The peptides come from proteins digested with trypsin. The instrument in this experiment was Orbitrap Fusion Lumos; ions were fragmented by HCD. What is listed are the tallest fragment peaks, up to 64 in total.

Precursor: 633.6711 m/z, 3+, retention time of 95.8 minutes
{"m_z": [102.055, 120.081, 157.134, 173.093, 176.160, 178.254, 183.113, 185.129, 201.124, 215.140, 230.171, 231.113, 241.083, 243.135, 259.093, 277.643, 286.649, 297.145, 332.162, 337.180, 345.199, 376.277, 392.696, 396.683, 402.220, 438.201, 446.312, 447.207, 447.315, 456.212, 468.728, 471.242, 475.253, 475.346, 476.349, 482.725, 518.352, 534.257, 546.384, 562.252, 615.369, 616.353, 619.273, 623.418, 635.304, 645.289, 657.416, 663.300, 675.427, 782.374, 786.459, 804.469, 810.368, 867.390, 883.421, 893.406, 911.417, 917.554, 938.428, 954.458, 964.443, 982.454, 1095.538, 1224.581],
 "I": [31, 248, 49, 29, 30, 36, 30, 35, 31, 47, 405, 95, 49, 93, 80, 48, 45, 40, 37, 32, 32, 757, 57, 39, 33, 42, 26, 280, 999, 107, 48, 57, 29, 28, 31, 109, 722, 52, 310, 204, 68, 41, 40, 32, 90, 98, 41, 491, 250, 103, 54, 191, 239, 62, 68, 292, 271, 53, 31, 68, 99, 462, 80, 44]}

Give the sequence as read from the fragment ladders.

The precursor is at m/z 633.6711, its charge is 3+, and its neutral mass is 1897.991 Da.

The y series is read from the C-terminus and starts from water plus a proton (19.018):
y1 376.277: +357.259 = K(+229.16)
y2 447.315: +71.038 = A
y3 546.384: +99.069 = V
y4 675.427: +129.043 = E
y5 804.469: +129.042 = E
y6 917.554: +113.085 = L/I
Taking the last y ion from MH+ leaves 981.44 = a gap that this step does not resolve

b-ion ladder, read starting at the N-terminus, from a single proton (1.007):
b1 345.199: +344.192 = D with the terminal +229.16
b2 402.220: +57.021 = G
b3 562.252: +160.032 = C(+57.02)
b4 663.300: +101.048 = T
b5 810.368: +147.068 = F
b6 911.417: +101.049 = T
b7 982.454: +71.037 = A
b8 1095.538: +113.084 = L/I
b9 1224.581: +129.043 = E

Matched peptide: [TMT6plex]-DGC[Carbamidomethyl]TFTALEEVAK[TMT6plex]. Calculated mass: 1897.986 Da. The steps do not tell L from I, so the letters chosen there are not shown by the ladders.

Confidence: secure
Ion assignments: {"y2": 447.315, "y1": 376.277, "b4": 663.300, "b7": 982.454, "cleaved tag": 230.171, "y3": 546.384, "b6-H2O": 893.406, "b6": 911.417, "y4": 675.427, "imm F": 120.081, "b5": 810.368, "b3": 562.252, "y5": 804.469, "a5": 782.374, "b7-H2O": 964.443, "b4-H2O": 645.289, "internal LE": 243.135, "a4": 635.304, "internal EE": 259.093, "b8": 1095.538, "a6": 883.421, "a7": 954.458, "y5-H2O": 786.459, "y6": 917.554, "a3": 534.257, "internal EE-H2O": 241.083, "internal AL-CO": 157.134, "internal LE-CO": 215.140, "b9": 1224.581, "y4-H2O": 657.416, "internal AL": 185.129, "b2": 402.220, "b1": 345.199, "imm E": 102.055, "internal TA": 173.093}